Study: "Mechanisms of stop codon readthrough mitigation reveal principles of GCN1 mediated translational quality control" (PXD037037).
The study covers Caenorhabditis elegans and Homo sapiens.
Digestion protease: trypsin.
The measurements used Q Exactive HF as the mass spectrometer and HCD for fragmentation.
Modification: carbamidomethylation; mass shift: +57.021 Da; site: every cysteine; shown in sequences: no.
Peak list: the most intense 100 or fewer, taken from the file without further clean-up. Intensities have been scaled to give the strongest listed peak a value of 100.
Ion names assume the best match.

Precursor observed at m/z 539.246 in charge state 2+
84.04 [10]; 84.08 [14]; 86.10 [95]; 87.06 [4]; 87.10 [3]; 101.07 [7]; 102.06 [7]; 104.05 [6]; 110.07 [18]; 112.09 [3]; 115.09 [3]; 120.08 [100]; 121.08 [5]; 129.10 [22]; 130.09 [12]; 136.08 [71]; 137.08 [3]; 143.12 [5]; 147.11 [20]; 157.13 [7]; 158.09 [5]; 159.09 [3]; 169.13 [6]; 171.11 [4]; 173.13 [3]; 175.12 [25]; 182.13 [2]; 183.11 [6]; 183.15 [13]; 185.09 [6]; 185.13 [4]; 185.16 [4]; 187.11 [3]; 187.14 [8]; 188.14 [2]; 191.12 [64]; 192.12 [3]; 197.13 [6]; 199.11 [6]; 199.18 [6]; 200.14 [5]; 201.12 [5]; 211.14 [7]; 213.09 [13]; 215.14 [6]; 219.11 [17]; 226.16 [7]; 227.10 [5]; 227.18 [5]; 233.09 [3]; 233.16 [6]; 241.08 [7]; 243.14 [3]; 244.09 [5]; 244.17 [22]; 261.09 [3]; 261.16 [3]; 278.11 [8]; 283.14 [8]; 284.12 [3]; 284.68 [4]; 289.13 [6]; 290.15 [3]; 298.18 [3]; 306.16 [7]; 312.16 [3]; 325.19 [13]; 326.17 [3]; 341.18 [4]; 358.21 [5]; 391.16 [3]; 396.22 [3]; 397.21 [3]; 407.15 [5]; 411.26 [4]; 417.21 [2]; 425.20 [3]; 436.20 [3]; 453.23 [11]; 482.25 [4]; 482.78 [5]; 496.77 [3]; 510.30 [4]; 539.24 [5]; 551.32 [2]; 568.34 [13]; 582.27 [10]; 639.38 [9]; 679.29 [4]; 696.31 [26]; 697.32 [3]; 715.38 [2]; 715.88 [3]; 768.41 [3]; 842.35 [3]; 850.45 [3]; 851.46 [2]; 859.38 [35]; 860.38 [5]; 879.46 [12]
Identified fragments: 175.12 [y1+]; 306.16 [y2+]; 453.23 [y3+]; 582.27 [y4+]; 696.31 [y5+]; 859.38 [y6+]; 219.11 [b2+]; 158.09 [y1-NH3+]; 289.13 [y2-NH3+]; 436.20 [y3-NH3+]; 679.29 [y5-NH3+]; 842.35 [y6-NH3+]; 191.12 [a2+]; 539.24 [precursor++]; 244.09 [internal-NE]; 278.11 [internal-YN]; 391.16 [internal-NEF]; 407.15 [internal-YNE]; 84.04 [imm(E-H2O)]; 87.06 [imm(N)]; 102.06 [imm(E)]; 104.05 [imm(M)]; 112.09 [imm(R-NH3)]; 120.08 [imm(F)]; 136.08 [imm(Y)]; 121.08 [imm(F) isotope]; 137.08 [imm(Y) isotope]; 192.12 [a2+ isotope]; 697.32 [y5+ isotope]; 860.38 [y6+ isotope]
Candidates, best first:
1. AFYNEFMR (almost certain, 99%)
Modified residues: none
Matched intensity: 47%
Backbone bonds with an ion: 6 of 7
Protein match: Putative ATP synthase subunit f, mitochondrial (R53.4, Q22021)
Position in protein: 95-102
Stretches of unproven order: A1-F2